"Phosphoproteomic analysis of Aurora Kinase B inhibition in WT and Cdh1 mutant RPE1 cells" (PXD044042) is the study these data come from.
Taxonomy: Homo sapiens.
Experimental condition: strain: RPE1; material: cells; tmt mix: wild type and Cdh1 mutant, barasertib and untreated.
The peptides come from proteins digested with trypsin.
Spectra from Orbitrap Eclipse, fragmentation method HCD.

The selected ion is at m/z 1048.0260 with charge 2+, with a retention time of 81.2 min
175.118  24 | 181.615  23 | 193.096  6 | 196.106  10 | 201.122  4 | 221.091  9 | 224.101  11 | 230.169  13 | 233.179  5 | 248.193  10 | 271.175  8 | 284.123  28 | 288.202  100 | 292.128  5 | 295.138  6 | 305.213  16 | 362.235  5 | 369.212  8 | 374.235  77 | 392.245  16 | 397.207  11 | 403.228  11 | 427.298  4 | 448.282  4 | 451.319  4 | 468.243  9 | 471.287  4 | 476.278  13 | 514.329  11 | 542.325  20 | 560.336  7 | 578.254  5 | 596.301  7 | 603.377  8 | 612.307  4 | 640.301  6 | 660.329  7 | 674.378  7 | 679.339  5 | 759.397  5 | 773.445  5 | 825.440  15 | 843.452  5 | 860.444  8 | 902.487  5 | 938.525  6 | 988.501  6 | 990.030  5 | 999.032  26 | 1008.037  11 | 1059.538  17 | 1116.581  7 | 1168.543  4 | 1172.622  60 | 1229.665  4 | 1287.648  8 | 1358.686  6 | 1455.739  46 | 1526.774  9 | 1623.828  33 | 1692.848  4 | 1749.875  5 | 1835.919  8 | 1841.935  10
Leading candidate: (tmtpro)-S(ph)PAPADIAQTVQEDLR (99%)
Mods: a TMTpro tag on the N-terminus and phosphorylation on S1
Elemental formula: C80[13C]7H145N22[15N]2O33P
Matched intensity: 59%
From protein: Ras GTPase-activating protein-binding protein 1 (G3BP1, Q13283)
Measured neutral mass: 2094.037 Da
Specificity: one end was not made by the enzyme
Order taken from the database: Q12-E13
Peaks accounted for: y1 at 175.118; TV internal at 201.122; y2-NH3 at 271.175; PAD internal at 284.123; y2 at 288.202; tag ion at 305.213; PADI internal at 397.207; y3 at 403.228; PADIA internal at 468.243; b2-H3PO4 at 471.287; b3-H3PO4 at 542.325; PADIAQ internal at 596.301; a3 at 612.307; b3 at 640.301; y5 at 660.329; y6 at 759.397; b6-H3PO4 at 825.440; y7 at 860.444; b7-H3PO4 at 938.525; y8 at 988.501; prec-H3PO4++ at 999.032; y9 at 1059.538; y10 at 1172.622; y11 at 1287.648; y12 at 1358.686; y13 at 1455.739; y14 at 1526.774; y15 at 1623.828